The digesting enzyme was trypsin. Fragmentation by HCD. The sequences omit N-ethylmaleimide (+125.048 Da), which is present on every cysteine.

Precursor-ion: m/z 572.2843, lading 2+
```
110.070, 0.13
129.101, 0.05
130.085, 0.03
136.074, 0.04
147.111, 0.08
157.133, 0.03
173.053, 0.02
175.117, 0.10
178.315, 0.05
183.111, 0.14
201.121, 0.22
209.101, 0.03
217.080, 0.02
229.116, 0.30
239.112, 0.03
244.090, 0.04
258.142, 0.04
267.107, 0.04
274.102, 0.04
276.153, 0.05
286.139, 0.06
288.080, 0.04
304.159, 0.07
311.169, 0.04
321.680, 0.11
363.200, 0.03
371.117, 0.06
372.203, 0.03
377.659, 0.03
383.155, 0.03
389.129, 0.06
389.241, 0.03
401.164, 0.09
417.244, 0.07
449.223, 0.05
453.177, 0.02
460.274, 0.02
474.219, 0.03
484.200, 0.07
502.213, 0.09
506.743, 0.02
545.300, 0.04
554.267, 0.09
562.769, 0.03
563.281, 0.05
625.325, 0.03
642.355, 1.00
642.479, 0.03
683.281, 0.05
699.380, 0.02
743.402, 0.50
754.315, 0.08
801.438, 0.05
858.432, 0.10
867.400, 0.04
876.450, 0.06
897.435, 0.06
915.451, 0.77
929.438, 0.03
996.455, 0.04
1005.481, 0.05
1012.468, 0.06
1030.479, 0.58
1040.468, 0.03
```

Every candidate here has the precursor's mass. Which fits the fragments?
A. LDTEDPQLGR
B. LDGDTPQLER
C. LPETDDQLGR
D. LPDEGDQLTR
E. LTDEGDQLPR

Option B, LDGDTPQLER. Totals of matched b and y ions: 4 for A, 15 for B, 2 for C, 2 for D and 3 for E.

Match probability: 0.99
Ions assigned:
- internal DG, 173.05
- y1, 175.12
- a2, 201.12
- internal DT, 217.08
- b2, 229.12
- a3, 258.14
- internal GDT, 274.10
- b3, 286.14
- internal DGD, 288.08
- y2, 304.16
- y5++, 321.68
- y6-H2O++, 363.20
- y6++, 372.20
- b4-H2O, 383.16
- internal DGDT, 389.13
- b4, 401.16
- y3, 417.24
- y8-H2O++, 449.22
- a5, 474.22
- b5-H2O, 484.20
- b5, 502.21
- y9-H2O++, 506.74
- y4, 545.30
- prec-H2O++, 563.28
- y5-NH3, 625.33
- y5, 642.36
- y6, 743.40
- y7, 858.43
- y8-H2O, 897.44
- y8, 915.45
- y9-H2O, 1012.47
- y9, 1030.48